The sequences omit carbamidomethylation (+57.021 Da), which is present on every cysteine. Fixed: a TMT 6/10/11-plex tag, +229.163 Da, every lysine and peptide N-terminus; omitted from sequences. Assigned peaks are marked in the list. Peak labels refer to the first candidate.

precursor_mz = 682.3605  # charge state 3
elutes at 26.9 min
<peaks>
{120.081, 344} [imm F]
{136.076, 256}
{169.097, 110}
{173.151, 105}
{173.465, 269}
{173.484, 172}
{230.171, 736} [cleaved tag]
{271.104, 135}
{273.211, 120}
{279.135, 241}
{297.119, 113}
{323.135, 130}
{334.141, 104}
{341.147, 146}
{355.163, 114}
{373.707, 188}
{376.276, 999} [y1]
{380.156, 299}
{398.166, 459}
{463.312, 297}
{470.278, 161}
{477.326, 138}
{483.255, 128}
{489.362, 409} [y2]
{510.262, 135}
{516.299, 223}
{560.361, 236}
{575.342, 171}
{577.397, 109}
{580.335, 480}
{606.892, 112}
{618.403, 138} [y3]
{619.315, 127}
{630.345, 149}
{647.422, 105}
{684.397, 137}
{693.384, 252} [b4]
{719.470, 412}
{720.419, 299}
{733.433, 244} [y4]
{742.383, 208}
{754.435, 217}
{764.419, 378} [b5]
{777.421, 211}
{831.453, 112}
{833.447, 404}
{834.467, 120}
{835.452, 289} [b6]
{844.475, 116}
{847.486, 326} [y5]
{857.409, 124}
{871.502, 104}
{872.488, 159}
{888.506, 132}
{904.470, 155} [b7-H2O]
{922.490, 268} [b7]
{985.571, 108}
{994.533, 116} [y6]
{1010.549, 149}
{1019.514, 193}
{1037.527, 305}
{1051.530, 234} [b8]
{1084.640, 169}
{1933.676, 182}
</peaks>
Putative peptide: SFQTAASEFNDELK
Assignment confidence: high
PTMs: only the fixed ones
Calculated monoisotopic mass: 2044.0519 Da
Explained intensity: 34%
Backbone bonds with an ion: 10 of 13
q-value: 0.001
Species: Chlamydomonas reinhardtii
Measured neutral mass: 2044.060 Da
Order not fixed by the main ion series: S1-T4

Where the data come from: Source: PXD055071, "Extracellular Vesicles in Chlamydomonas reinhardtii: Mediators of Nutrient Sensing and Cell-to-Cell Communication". Derived from Chlamydomonas reinhardtii. The study examines extracellular vesicles released by the green microalga Chlamydomonas reinhardtii at different growth stages and under nitrogen depletion. EV proteomes were compared across logarithmic growth, nitrogen depletion and plateau (stationary) stage cultures, each in triplicate. Recorded for this sample: material: extracellular vesicles from culture medium. The proteins underwent trypsin digestion. Spectra from Orbitrap Fusion, fragmentation method HCD.